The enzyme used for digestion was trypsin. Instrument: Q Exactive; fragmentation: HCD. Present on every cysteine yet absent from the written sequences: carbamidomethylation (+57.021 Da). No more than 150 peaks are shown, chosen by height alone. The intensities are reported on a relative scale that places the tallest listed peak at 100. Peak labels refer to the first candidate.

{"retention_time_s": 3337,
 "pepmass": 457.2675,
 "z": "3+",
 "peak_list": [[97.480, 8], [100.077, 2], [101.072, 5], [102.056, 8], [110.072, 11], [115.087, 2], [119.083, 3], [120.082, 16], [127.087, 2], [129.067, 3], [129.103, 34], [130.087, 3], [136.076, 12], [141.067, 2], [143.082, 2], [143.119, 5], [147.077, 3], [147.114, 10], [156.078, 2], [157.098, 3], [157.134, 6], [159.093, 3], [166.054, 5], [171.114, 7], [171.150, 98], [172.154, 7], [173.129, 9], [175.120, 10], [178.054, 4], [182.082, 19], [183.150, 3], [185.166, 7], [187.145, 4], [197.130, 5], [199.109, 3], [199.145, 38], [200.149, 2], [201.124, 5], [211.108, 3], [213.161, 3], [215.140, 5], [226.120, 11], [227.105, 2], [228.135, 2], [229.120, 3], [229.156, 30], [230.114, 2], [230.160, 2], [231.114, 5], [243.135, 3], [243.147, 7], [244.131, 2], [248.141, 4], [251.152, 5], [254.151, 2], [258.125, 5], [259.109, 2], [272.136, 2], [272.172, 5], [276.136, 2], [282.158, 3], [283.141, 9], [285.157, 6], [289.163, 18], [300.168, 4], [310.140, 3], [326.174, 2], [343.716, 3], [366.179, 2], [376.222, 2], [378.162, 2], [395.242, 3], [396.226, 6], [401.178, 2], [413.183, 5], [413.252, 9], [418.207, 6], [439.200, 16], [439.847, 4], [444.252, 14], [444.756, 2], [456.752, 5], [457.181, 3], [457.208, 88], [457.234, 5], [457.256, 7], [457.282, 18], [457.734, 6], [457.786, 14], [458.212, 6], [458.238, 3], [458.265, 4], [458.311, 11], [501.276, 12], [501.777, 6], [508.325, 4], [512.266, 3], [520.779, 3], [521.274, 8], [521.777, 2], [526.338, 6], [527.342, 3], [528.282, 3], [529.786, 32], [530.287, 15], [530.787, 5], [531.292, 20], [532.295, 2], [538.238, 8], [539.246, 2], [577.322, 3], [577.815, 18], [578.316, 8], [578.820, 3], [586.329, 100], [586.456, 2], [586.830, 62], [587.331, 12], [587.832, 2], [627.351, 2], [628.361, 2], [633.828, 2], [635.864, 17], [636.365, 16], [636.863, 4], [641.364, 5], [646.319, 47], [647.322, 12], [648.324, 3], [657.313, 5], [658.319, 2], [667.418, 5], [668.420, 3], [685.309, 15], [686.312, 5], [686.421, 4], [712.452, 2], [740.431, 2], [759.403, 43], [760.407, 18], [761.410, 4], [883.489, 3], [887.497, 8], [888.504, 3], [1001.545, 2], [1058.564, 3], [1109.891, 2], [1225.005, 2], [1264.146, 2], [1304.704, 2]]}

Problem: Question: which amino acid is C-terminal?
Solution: Arginine, written R.

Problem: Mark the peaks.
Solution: 175.12 (y1), 289.16 (y2), 418.21 (y3), 531.29 (y4), 646.32 (y5), 759.40 (y6), 887.50 (y7), 444.25 (y7^2+), 1001.55 (y8), 501.28 (y8^2+), 1058.56 (y9), 529.79 (y9^2+), 586.33 (y10^2+), 635.86 (y11^2+), 199.15 (b2), 272.14 (y2-NH3), 401.18 (y3-NH3), 520.78 (y9-H2O^2+), 521.27 (y9-NH3^2+), 577.32 (y10-H2O^2+), 577.82 (y10-NH3^2+), 627.35 (y11-NH3^2+), 171.15 (a2), 143.12 (int(LG-CO)), 171.11 (int(LG)), 185.17 (int(VL-CO)), 201.12 (int(ID-CO)), 213.16 (int(VL)), 215.14 (int(LE-CO)), 229.12 (int(ID)), 243.14 (int(LE)), 243.15 (int(NK)), 285.16 (int(LGN)), 300.17 (int(GNK)), 413.25 (int(LGNK)), 102.06 (imm E), 172.15 (a2 13C), 200.15 (b2 13C), 444.76 (y7^2+ 13C), 501.78 (y8^2+ 13C), 521.78 (y9-NH3^2+ 13C), 530.29 (y9^2+ 13C), 530.79 (y9^2+ 13C2), 532.30 (y4 13C), 578.32 (y10-NH3^2+ 13C), 578.82 (y10-NH3^2+ 13C2), 586.83 (y10^2+ 13C), 587.33 (y10^2+ 13C2), 587.83 (y10^2+ 13C3), 636.37 (y11^2+ 13C), 636.86 (y11^2+ 13C2), 647.32 (y5 13C), 648.32 (y5 13C2), 760.41 (y6 13C), 761.41 (y6 13C2), 888.50 (y7 13C)

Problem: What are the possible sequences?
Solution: VVLGNKIDLENR, 99%

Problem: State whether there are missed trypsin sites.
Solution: 1 missed, following K6.